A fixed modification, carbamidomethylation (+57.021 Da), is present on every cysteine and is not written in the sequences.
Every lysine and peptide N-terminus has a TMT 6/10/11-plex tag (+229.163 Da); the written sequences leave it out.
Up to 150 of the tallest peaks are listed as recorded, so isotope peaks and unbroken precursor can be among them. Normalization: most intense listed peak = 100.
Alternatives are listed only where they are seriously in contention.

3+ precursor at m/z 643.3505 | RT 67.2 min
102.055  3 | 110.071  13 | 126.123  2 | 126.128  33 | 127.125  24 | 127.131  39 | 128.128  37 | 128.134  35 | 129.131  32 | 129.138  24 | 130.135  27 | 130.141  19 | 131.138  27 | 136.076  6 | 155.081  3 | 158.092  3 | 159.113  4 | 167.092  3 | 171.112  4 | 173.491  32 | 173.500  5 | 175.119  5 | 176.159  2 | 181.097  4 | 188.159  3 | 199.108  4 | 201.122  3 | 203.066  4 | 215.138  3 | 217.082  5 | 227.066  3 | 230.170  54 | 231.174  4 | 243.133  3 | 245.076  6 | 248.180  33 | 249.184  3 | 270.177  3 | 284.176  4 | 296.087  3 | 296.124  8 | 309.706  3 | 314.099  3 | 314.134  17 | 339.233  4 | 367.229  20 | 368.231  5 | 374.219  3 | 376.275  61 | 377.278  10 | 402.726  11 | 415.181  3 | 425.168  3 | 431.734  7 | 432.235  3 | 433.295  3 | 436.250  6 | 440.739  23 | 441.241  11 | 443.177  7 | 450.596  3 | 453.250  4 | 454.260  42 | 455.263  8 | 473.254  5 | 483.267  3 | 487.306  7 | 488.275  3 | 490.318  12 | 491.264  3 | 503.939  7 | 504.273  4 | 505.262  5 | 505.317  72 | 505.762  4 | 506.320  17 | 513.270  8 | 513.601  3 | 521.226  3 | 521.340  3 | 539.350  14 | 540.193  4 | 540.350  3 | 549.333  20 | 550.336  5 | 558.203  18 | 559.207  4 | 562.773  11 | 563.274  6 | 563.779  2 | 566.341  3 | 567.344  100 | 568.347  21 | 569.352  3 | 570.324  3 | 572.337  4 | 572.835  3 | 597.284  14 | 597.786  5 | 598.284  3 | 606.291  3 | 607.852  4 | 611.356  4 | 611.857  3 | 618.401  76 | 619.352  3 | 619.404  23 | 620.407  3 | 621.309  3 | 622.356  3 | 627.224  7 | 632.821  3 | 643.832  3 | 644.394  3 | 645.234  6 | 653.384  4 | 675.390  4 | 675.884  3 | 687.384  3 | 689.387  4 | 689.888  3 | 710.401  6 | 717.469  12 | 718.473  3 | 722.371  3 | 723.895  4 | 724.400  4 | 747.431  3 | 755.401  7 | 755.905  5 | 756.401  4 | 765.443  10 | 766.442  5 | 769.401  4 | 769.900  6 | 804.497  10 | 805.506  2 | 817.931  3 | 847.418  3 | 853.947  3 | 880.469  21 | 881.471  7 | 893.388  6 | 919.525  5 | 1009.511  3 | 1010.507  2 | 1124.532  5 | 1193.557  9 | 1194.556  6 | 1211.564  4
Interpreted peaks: 567.344: b3, 618.401: y3, 505.317: y2, 376.275: y1, 230.170: tag ion, 454.260: b2, 127.131: reporter ion, 128.128: reporter ion, 128.134: reporter ion, 126.128: reporter ion, 129.131: reporter ion, 130.135: reporter ion, 131.138: reporter ion, 127.125: reporter ion, 129.138: reporter ion, 440.739: b6^2, 619.404: y3 M+1, 880.469: b6, 568.347: b3 M+1, 549.333: b3-H2O, 367.229: b1, 130.141: reporter ion, 558.203: internal-PTDED, 506.320: y2 M+1, 314.134: internal-PTD, 539.350: a3, 597.284: b9-H2O^2, 110.071: imm H, 717.469: y4, 562.773: b8^2, 441.241: b6^2 M+1, 377.278: y1 M+1, 804.497: y5, 765.443: b5, 1193.557: b9-H2O, 296.124: internal-PTD-H2O, 455.263: b2 M+1, 487.306: y2-H2O, 881.471: b6 M+1, 443.177: internal-PTDE, 431.734: b6-H2O^2, 563.274: b8^2 M+1, 436.250: b2-H2O, 245.076: internal-DE, 645.234: internal-PTDEDS, 1194.556: b9-H2O M+1, 597.786: b9-H2O^2 M+1, 550.336: b3-H2O M+1, 919.525: y6, 1124.532: b8, 217.082: internal-TD, 766.442: b5 M+1, 505.262: b7^2, 368.231: b1 M+1, 231.174: tag ion M+1, 505.762: b7^2 M+1, 203.066: internal-DS, 199.108: internal-PT, 559.207: internal-PTDED M+1, 284.176: b3^2, 181.097: internal-PT-H2O, 1211.564: b9, 339.233: a1, 171.112: internal-PT-CO, 718.473: y4 M+1, 374.219: b5-H2O^2, 227.066: internal-DE-H2O, 102.055: imm E, 540.350: a3 M+1, 620.407: y3 M+2, 215.138: internal-LE-CO, 606.291: b9^2, 569.352: b3 M+2, 432.235: b6-H2O^2 M+1, 309.706: y3^2, 243.133: internal-LE, 1009.511: b7, 201.122: internal-SL, 632.821: y9^2, 747.431: b5-H2O, 598.284: b9-H2O^2 M+2, 805.506: y5 M+1, 126.123: reporter ion, 563.779: b8^2 M+2, 1010.507: b7 M+1
ID: HSLPTDEDSVLEK
How sure: 99%
Modified residues: only the fixed ones; Calculated mass: 1927.0304 Da; Error: -0.4 ppm; Bond coverage: 12 of 12; Neutral mass: 1927.030 Da

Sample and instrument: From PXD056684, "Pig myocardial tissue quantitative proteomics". Origin (species): Sus scrofa domesticus. Experimental condition: strain: Large White; material: myocardial tissue. Enzymatic digestion was performed using trypsin. Fragmentation by HCD; spectra measured on Orbitrap Fusion.